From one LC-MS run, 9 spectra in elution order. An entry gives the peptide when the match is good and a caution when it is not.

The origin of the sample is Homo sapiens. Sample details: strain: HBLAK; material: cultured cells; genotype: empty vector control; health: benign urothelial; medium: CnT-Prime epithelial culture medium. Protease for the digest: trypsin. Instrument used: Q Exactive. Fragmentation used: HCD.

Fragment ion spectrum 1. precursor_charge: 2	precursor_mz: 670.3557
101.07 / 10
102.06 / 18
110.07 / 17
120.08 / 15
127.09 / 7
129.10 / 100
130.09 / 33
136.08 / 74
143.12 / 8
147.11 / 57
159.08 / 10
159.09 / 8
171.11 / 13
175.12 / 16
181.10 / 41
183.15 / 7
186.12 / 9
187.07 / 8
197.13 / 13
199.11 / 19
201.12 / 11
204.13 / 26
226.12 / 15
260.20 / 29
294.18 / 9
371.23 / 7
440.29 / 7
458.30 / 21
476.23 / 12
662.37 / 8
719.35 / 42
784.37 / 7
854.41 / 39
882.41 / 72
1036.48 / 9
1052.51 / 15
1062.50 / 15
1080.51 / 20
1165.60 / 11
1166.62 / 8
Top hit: [Carbamidomethyl]-RFDVSGYPTLK (prob. 35%) / [Carbamidomethyl]-RFDVSGYPTIK (prob. 35%)
Precursor neutral mass: 1338.697 Da
Assigned peaks (top candidate):
129.10	y1-H2O
136.08	Imm-Y
882.41	b7
147.11	y1
719.35	b6
181.10	internal PT-H2O
854.41	a7
130.09	y1-NH3
260.20	y2
458.30	y4
1080.51	b9
199.11	internal PT
1052.51	a9
1062.50	b9-H2O
120.08	Imm-F
171.11	internal PT-CO
476.23	b3
440.29	y4-H2O

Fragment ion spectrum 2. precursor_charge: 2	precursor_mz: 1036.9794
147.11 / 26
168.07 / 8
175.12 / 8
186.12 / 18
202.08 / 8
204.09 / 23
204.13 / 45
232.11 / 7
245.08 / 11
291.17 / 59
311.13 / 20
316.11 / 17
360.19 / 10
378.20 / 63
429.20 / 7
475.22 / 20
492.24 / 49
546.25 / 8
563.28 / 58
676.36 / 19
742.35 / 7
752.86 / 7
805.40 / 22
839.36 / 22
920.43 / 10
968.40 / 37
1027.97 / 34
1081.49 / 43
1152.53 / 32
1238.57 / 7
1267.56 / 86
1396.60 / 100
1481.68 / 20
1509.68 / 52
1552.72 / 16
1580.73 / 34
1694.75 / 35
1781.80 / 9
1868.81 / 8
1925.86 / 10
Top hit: no peptide assigned
Precursor neutral mass: 2071.944 Da

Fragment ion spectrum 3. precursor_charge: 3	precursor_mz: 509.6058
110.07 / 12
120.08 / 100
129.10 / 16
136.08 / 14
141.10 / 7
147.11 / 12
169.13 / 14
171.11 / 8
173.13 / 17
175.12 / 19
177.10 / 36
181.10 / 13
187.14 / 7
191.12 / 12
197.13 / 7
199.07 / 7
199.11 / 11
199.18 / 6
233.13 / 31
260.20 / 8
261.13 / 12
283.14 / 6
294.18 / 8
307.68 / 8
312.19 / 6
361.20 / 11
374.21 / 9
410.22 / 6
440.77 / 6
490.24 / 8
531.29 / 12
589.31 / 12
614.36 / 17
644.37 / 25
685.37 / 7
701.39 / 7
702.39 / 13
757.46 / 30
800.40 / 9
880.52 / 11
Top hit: GFPTIYFSPANK[Carbamidomethyl]K (prob. 35%)
Precursor neutral mass: 1525.796 Da
Assigned peaks:
120.08	Imm-F
177.10	a2
614.36	y5
129.10	y1-H2O
136.08	Imm-Y
147.11	y1
294.18	internal PTI-H2O
307.68	y5^2
701.39	y6
312.19	internal PTI
283.14	internal PAN

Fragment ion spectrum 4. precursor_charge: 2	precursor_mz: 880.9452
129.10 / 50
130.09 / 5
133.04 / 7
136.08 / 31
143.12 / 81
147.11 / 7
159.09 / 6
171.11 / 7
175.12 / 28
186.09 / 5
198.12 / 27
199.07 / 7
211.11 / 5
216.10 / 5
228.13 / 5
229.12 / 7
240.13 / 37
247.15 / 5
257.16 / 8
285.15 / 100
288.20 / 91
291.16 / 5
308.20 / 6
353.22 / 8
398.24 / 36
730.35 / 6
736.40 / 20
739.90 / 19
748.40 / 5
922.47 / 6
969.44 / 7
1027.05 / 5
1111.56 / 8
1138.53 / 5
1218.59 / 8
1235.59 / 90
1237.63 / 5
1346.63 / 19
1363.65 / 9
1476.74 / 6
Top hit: [Carbamidomethyl]-LNIQPSEADYAVDIR (prob. 85%)
Modified residues: carbamidomethylation on the N-terminus
Error: +1.0 ppm
Organism: Homo sapiens
Precursor neutral mass: 1759.876 Da
Assigned peaks:
285.15	b2
288.20	y2
1235.59	y11
143.12	a1
398.24	b3
136.08	Imm-Y
175.12	y1
736.40	y6
1346.63	y12-NH3
1363.65	y12
257.16	a2
171.11	b1
229.12	internal DI
1476.74	y13
922.47	y8
730.35	y13-NH3^2
228.13	internal NI
1138.53	y10

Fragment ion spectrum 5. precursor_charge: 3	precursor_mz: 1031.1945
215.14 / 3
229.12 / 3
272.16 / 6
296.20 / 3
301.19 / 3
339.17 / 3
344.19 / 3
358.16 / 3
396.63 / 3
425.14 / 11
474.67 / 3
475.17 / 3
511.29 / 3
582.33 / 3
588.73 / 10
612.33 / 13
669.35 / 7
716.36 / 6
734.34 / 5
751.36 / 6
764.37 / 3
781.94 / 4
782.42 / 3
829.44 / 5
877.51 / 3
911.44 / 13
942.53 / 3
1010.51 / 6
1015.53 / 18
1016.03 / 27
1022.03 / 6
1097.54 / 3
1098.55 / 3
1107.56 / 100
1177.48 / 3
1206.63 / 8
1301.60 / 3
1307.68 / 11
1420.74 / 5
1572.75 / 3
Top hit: SLAEDFAEQPIK[Carbamidomethyl]DAVITVPVFFNQAER (prob. 30%)
Precursor neutral mass: 3090.562 Da
Assigned peaks:
1107.56	y9
911.44	y7
1307.68	y11
1206.63	y10
751.36	b13^2
1010.51	y8
272.16	b3
734.34	b7
582.33	internal PIK[Carbamidomethyl]DA
511.29	internal PIK[Carbamidomethyl]D
764.37	y6
215.14	internal IT
1572.75	b14
296.20	internal VPV
344.19	internal PVF

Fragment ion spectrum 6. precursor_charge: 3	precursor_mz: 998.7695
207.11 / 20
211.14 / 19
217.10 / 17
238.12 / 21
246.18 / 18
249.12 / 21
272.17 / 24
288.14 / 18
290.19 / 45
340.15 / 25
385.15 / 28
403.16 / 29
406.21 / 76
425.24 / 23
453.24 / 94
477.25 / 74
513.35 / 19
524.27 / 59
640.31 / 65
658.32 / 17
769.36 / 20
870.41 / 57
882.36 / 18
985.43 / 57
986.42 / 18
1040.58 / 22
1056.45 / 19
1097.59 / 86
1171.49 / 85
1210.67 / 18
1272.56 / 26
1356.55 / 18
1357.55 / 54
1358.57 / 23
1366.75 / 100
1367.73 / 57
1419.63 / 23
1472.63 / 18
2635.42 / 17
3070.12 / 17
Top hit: GTPVFTGEVDC[Carbamidomethyl]TYFFTWDTEYAC[Carbamidomethyl]VK at M+1 (prob. 90%)
Modified residues: carbamidomethylation on C11 and carbamidomethylation on C23
Organism: Homo sapiens
Precursor neutral mass: 2993.287 Da (M+1 peak)
Assigned peaks:
1171.49	y9
406.21	y3
477.25	y4
640.31	y5
985.43	y8
870.41	y7
403.16	internal TWD
385.15	internal TWD-H2O
1272.56	y10
1419.63	y11
238.12	b3-H2O
769.36	y6
246.18	y2

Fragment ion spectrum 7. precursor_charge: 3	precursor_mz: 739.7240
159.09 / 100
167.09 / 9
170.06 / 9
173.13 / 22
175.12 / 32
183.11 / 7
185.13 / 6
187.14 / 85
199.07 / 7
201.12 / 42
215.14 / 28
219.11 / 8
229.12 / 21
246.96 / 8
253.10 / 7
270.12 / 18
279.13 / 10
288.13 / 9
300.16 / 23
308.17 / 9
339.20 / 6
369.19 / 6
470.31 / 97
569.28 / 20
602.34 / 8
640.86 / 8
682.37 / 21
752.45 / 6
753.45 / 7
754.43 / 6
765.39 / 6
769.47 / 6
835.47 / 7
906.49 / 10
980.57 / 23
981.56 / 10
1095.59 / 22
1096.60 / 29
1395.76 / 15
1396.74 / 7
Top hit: [Carbamidomethyl]-HLNFLTSEQALADFAELIK (prob. 30%) / H[Carbamidomethyl]LNFLTSEQALADFAELIK (prob. 5%)
Precursor neutral mass: 2216.150 Da
Assigned peaks (top candidate):
187.14	y3^2
300.16	internal LAD
682.37	b5
569.28	b4
906.49	y8
308.17	b2
167.09	a1

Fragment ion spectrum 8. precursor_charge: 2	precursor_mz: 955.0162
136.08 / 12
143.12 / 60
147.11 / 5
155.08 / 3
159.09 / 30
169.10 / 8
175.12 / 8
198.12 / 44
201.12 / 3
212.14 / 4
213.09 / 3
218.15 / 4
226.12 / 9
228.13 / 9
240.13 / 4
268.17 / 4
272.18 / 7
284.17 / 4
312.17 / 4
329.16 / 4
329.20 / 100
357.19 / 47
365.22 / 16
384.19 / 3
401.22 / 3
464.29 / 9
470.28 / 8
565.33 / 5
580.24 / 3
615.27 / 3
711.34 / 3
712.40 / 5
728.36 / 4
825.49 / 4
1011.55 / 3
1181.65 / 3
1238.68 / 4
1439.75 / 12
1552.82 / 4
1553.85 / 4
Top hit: [Carbamidomethyl]-LWISNGGLADIFTVFAK (prob. 70%)
Precursor neutral mass: 1908.018 Da
Assigned peaks:
329.20	a2
143.12	a1
357.19	b2
159.09	Imm-W
365.22	y3
1439.75	y14
228.13	internal GGL
464.29	y4
470.28	b3
147.11	y1
565.33	y5
712.40	y6
1238.68	y12
218.15	y2
1552.82	y15
825.49	y7
1011.55	y9
1181.65	y11
201.12	y2-NH3
711.34	b6-NH3

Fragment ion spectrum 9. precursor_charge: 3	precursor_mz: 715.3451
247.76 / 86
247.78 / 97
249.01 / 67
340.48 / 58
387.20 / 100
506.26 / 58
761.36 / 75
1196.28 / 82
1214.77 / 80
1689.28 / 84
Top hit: no confident match
Precursor neutral mass: 2143.013 Da